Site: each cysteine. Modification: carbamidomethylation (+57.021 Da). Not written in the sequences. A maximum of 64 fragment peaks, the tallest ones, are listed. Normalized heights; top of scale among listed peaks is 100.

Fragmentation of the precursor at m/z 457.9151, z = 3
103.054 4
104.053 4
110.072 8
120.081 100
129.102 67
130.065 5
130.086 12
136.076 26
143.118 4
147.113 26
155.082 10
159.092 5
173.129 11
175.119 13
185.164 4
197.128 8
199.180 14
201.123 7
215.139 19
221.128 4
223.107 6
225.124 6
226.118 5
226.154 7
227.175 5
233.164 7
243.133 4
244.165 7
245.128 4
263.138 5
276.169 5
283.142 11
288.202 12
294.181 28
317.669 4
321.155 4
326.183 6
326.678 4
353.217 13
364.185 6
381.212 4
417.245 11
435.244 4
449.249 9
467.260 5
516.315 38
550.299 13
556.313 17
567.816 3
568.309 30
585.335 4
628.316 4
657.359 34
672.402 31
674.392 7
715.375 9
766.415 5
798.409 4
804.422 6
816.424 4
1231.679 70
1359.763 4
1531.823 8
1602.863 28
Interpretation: KPGPSTFTVYFK
How sure: 0.99
Mods: none; Chemical formula: C67H98N14O17; Theoretical neutral mass: 1370.7234 Da; Precursor mass error: +0.0 ppm; Explained intensity: 48%; Cleavages seen: 7 of 11; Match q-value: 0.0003; Order not shown by the fragments: K1-P2, G3-S5, V9-Y10
Fragment annotation: 147.113 = y1, 294.181 = y2, 556.313 = y4, 657.359 = y5, 804.422 = y6, 226.154 = b2, 467.260 = b5, 568.309 = b6, 715.375 = b7, 816.424 = b8, 129.102 = y1-H2O, 130.086 = y1-NH3, 276.169 = y2-H2O, 449.249 = b5-H2O, 550.299 = b6-H2O, 798.409 = b8-H2O, 364.185 = int. TVY, 120.081 = F immonium, 136.076 = Y immonium

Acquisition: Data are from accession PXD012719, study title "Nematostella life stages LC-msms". Biological source: Nematostella vectensis. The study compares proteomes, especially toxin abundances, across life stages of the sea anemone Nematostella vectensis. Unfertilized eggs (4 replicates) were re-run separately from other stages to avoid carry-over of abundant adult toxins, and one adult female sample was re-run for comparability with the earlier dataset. The digest was prepared with trypsin. Measured on Q Exactive. Multiply charged fragments may be listed at their singly charged m/z, since the data were charge-deconvoluted.